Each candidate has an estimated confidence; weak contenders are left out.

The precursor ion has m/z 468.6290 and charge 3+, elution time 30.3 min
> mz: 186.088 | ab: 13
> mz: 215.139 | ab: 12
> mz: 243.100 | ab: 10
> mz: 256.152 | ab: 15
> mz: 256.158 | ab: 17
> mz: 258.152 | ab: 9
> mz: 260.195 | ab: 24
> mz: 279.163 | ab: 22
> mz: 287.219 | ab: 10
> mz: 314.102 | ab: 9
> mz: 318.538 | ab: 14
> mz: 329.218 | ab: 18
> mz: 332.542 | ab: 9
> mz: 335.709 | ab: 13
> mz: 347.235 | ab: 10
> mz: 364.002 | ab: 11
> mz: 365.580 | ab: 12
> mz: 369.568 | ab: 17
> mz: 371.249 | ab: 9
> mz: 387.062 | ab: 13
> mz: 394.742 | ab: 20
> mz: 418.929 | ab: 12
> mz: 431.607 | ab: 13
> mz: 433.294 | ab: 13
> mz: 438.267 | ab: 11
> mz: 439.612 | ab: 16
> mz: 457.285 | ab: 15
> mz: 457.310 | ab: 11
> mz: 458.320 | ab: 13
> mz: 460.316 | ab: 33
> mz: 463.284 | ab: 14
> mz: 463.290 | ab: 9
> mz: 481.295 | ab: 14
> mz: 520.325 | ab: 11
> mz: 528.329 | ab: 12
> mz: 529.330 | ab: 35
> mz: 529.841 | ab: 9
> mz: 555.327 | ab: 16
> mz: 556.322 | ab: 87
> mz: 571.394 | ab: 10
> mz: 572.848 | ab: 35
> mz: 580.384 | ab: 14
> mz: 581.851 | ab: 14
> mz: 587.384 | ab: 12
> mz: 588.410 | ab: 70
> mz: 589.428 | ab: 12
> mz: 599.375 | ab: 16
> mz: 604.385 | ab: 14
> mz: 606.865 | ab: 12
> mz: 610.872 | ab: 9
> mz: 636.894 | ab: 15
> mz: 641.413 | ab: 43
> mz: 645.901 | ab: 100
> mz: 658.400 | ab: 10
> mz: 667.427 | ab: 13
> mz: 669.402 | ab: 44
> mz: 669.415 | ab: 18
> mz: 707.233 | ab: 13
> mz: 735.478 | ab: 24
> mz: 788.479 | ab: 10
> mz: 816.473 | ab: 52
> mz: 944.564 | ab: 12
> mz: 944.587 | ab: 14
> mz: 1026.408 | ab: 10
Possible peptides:
1. ATRLNLFKLSKL (near certain)
PTMs: none; Molecular formula: C65H114N18O16; Precursor mass error: -0.6 ppm; Bonds covered: 7 of 11; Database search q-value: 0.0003; Protein match: Kelch-like protein 41 (Klhl41, A2AUC9); Location: 595-606; Order not shown by the fragments: A1-N5
Ions assigned:
556.322  b(5)
588.410  y(5)
816.473  b(7)
669.402  b(6)
641.413  a(6)
529.330  b(9) 2+
572.848  b(10) 2+
460.316  y(4)
735.478  y(6)
260.195  y(2)
329.218  y(3)-H2O
636.894  b(11) 2+
944.587  y(8)-H2O
944.564  b(8)
528.329  a(5)
520.325  b(9)-H2O 2+
788.479  a(7)
347.235  y(3)
529.841  y(9)-NH3 2+

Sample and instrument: The sample originates from Mus musculus. Recorded for this sample: material: muscle; extract: endogenous peptide extract. Digestion: none; peptides measured without protease treatment. Acquisition instrument: timsTOF HT.